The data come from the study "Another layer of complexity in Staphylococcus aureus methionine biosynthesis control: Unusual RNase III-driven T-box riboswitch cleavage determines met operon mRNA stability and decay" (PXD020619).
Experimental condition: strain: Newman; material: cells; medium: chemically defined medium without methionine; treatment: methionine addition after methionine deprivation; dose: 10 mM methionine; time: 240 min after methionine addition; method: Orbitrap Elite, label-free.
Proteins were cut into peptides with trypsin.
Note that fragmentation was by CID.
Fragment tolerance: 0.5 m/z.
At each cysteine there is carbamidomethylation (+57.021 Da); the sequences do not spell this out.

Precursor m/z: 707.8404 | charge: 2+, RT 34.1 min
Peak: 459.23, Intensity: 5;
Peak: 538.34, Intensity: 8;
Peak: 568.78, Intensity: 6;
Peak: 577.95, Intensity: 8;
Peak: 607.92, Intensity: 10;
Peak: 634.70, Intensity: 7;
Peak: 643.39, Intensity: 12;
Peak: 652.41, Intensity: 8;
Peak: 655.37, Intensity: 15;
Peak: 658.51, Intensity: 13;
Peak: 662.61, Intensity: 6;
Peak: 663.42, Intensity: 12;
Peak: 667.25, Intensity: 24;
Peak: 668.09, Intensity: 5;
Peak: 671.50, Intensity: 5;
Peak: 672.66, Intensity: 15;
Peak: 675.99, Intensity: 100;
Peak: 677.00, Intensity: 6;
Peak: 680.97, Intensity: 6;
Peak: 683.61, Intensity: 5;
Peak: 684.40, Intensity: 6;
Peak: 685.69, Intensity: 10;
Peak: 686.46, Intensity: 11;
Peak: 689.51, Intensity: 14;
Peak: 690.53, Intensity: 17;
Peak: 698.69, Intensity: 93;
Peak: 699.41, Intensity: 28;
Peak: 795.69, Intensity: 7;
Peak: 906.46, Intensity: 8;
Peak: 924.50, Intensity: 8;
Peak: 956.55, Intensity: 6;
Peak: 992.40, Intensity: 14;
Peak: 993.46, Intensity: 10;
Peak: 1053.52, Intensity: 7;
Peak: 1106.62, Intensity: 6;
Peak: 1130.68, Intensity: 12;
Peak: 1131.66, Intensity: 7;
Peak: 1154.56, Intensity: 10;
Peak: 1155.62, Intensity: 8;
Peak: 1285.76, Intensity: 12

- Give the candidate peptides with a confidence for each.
  #1 M(ox)LTEEKEDYLK, near certain

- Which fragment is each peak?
  y4 at 538.34, y9-H2O^2 at 568.78, y9^2 at 577.95, y5 at 667.25, y5 iso1 at 668.09, precursor-H2O^2 at 698.69, y7-H2O at 906.46, y7 at 924.50, b8 at 992.40, b8 iso1 at 993.46, y8 at 1053.52, y9 at 1154.56, y9 iso1 at 1155.62

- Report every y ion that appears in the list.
  y4, y5, y7, y8 and y9.

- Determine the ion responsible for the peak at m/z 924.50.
  m/z 924.50: y7, the last 7 residues (EKEDYLK), charge 1+.

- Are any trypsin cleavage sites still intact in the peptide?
  1, after K6.

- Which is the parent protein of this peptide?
  Manganese transport regulator (feoA, A0A0H3K6K5), residues 1 to 11.